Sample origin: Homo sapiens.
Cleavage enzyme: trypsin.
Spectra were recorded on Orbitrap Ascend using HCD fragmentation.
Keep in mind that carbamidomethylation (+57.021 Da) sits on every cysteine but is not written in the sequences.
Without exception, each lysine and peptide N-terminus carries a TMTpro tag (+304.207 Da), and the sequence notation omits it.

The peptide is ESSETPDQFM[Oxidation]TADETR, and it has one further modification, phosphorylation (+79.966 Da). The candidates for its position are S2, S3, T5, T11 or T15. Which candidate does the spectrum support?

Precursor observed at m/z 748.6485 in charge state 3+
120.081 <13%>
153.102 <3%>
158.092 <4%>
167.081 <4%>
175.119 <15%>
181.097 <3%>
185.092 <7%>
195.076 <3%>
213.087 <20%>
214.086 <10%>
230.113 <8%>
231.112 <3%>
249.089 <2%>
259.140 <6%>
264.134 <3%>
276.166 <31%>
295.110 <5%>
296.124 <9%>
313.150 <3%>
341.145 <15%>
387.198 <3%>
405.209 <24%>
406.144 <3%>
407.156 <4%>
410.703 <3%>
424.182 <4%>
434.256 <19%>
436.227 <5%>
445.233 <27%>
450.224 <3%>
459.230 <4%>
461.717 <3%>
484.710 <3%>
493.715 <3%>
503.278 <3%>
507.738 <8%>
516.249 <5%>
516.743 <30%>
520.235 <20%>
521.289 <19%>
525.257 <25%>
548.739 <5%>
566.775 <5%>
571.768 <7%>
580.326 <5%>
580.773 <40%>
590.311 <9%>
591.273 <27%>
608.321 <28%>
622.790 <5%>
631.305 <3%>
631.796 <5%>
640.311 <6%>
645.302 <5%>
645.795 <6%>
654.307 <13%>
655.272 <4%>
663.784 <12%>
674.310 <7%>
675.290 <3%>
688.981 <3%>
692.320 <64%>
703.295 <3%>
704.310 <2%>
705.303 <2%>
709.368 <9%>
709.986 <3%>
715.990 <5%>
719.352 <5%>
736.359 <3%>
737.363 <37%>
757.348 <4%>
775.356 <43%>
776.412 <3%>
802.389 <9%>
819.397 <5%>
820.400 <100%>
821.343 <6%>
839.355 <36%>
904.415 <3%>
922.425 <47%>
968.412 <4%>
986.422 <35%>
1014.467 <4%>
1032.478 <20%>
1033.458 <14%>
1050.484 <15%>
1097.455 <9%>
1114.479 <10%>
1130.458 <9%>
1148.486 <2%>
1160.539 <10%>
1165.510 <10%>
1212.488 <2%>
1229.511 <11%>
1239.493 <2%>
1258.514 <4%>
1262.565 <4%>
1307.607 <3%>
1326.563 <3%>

Evidence: b3 at 608.321 and b4 at 737.363. Fits T5. Does not fit S3. There is a fit between b2 at 521.289, b3 at 608.321 and b4 at 737.363 and T5, and none between b2 at 521.289, b3 at 608.321 and b4 at 737.363 and S2. Take y6 at 692.320, y7 at 839.355 and y8 at 986.422: this evidence fits T5 and not T11. ESSET[Phospho]PDQFM[Oxidation]TADETR, with T5 as the site.

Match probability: 0.99
Fragment matches: 120.081 (imm. F) | 158.092 (y1-NH3) | 175.119 (y1) | 185.092 (int. PD-CO) | 213.087 (int. PD) | 249.089 (int. M[Oxidation]T) | 259.140 (y2-NH3) | 276.166 (y2) | 295.110 (int. FM[Oxidation]) | 341.145 (int. PDQ) | 387.198 (y3-H2O) | 405.209 (y3) | 434.256 (b1) | 461.717 (y8-CH4SO^2+) | 484.710 (y8-H2O^2+) | 493.715 (y8^2+) | 503.278 (b2-H2O) | 520.235 (y4) | 521.289 (b2) | 548.739 (y9-H2O^2+) | 580.326 (a3) | 590.311 (b3-H2O) | 591.273 (y5) | 608.321 (b3) | 655.272 (y11-NH3^2+) | 663.784 (y11^2+) | 674.310 (y6-H2O) | 675.290 (y6-NH3) | 692.320 (y6) | 705.303 (y12-H3PO4^2+) | 709.368 (a4) | 715.990 (prec-H3PO4^3+) | 719.352 (b4-H2O) | 737.363 (b4) | 775.356 (y7-CH4SO) | 820.400 (b5-H3PO4) | 821.343 (y7-H2O) | 839.355 (y7) | 922.425 (y8-CH4SO) | 968.412 (y8-H2O) | 986.422 (y8) | 1032.478 (b7-H3PO4) | 1050.484 (y9-CH4SO) | 1097.455 (y9-NH3) | 1114.479 (y9) | 1130.458 (b7) | 1160.539 (b8-H3PO4) | 1165.510 (y10-CH4SO) | 1212.488 (y10-NH3) | 1229.511 (y10) | 1258.514 (b8) | 1262.565 (y11-CH4SO) | 1307.607 (b9-H3PO4) | 1326.563 (y11)